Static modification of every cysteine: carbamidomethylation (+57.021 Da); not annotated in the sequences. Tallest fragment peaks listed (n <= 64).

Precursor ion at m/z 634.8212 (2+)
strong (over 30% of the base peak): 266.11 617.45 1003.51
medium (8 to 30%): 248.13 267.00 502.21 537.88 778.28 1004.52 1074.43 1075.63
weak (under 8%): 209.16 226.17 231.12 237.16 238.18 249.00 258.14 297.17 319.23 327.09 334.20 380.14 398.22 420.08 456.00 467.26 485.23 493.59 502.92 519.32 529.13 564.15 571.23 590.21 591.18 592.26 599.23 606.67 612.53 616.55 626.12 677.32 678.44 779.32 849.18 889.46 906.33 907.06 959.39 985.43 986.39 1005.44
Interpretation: GHAPQTSAVTSGR [confident]
Modified residues: none
Molecular formula: C51H85N19O19
Error: +0.7 ppm
Intensity explained: 70%
From protein: Antilisterial bacteriocin subtilosin biosynthesis protein AlbE (albE, P71007)
Residues: 196-208
Protein's organism: Bacillus subtilis
Measured neutral mass: 1267.628 Da
Fragment annotation:
m/z 248.13: b3-H2O
m/z 266.11: b3
m/z 319.23: y3
m/z 420.08: y4
m/z 502.21: y10++ or y5-NH3
m/z 537.88: y11++
m/z 564.15: a6
m/z 590.21: y6
m/z 591.18: y6 M+1
m/z 677.32: y7
m/z 678.44: y7 M+1
m/z 778.28: y8
m/z 779.32: y8 M+1
m/z 906.33: y9
m/z 985.43: y10-H2O
m/z 1003.51: y10
m/z 1004.52: y10 M+1
m/z 1074.43: y11

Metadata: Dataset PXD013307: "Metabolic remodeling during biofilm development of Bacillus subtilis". Biological source: Bacillus subtilis subsp. subtilis NCIB 3610 = ATCC 6051 = DSM 10. The digest was prepared with trypsin. Fragmented by HCD. The fragment scans are low resolution (about ±0.5 m/z).